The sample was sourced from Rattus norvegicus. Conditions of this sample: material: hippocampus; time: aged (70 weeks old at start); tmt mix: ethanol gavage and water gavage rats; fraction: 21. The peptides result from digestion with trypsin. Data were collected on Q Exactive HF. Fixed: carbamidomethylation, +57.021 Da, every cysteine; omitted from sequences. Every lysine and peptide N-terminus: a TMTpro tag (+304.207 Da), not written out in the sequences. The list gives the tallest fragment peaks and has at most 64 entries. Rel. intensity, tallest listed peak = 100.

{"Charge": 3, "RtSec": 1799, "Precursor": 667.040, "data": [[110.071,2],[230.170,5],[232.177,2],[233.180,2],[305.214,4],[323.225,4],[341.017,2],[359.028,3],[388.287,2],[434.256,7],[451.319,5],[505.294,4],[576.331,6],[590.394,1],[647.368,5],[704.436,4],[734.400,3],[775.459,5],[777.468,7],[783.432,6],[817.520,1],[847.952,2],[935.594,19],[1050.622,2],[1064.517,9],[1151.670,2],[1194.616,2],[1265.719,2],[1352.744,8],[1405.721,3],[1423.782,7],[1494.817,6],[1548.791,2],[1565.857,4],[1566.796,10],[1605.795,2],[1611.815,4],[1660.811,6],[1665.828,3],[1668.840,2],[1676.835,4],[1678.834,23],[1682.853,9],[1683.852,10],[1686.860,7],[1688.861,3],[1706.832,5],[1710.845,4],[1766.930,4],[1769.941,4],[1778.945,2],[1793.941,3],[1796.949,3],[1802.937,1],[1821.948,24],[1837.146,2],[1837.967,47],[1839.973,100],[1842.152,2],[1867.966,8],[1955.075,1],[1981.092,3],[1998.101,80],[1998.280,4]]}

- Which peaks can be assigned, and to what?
  intact tag (305.21); b1 (434.26); y1 (451.32); b2 (505.29); b3 (576.33); y2-NH3 (590.39); b4 (647.37); y3-NH3 (704.44); b5 (734.40); y12++ (783.43); y4-NH3 (817.52); y5 (935.59); y6 (1050.62); b8 (1064.52); y7 (1151.67); y8 (1265.72); y9 (1352.74); y10 (1423.78); y11 (1494.82); b12 (1548.79); y12 (1565.86)

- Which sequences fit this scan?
  EAAASNTN[Deamidated]TLNRK 99%

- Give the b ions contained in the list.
  b1, b2, b3, b4, b5, b8 and b12.

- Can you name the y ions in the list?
  y1, y5, y6, y7, y8, y9, y10, y11 and y12.

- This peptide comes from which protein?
  Voltage-dependent calcium channel gamma-8 subunit (Cacng8, Q8VHW5), residues 405 to 417.

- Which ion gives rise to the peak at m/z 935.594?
  What appears at m/z 935.594 is y5, namely the last 5 residues (TLNRK), charge 1+.